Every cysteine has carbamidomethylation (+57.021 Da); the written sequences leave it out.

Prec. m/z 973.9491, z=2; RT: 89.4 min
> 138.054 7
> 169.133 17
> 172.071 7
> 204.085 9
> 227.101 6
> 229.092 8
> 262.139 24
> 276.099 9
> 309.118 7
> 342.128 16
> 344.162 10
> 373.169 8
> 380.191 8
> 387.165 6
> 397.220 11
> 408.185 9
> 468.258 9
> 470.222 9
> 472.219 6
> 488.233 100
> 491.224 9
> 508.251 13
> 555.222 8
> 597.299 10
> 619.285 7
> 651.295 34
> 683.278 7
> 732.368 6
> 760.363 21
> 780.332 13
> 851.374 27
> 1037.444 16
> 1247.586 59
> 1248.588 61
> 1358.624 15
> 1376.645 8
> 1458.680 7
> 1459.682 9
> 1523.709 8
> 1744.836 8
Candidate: NGGPVM[+15.9949]QPLWAEYPEDK - high, 99%
Chemical formula: C87H127N21O28S | Theoretical neutral mass: 1945.8880 Da | Intensity explained: 86% | Cleavages seen: 9 of 16 | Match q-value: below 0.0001 | Protein: Glucosidase II subunit alpha (MEDL_10364, A0A8S3QER1) | Position in protein: 692-708 | Species: Mytilus edulis | Neutral mass: 1945.884 Da
Ion assignments: b2 at 172.071, internal-PE at 227.101, b3 at 229.092, y2 at 262.139, internal-M[+15.9949]Q at 276.099, b4-NH3 at 309.118, internal-PED at 342.128, internal-PVM[+15.9949] at 344.162, y3-H2O at 373.169, internal-WAE at 387.165, internal-PLW at 397.220, b5-NH3 at 408.185, internal-PLWA at 468.258, y4-H2O at 470.222, internal-PVM[+15.9949]Q at 472.219, y4 at 488.233, b6-CH4SO at 508.251, b6-NH3 at 555.222, internal-PLWAE at 597.299, y5 at 651.295, b7-NH3 at 683.278, internal-PLWAEY at 760.363, y6 at 780.332, y7 at 851.374, y8 at 1037.444, y10 at 1247.586, y10 isotope at 1248.588, y11-NH3 at 1358.624, y12-CH4SO at 1458.680, y12-CH4SO isotope at 1459.682

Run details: The biological material was derived from Mytilus edulis. Recorded for this sample: material: digestive gland mitochondria; extract: phosphoprotein enrichment; treatment: hypoxia-reoxygenation (10 min anoxia, 15 min reoxygenation). Protein digestion was performed with trypsin. Instrument for these spectra: Q Exactive.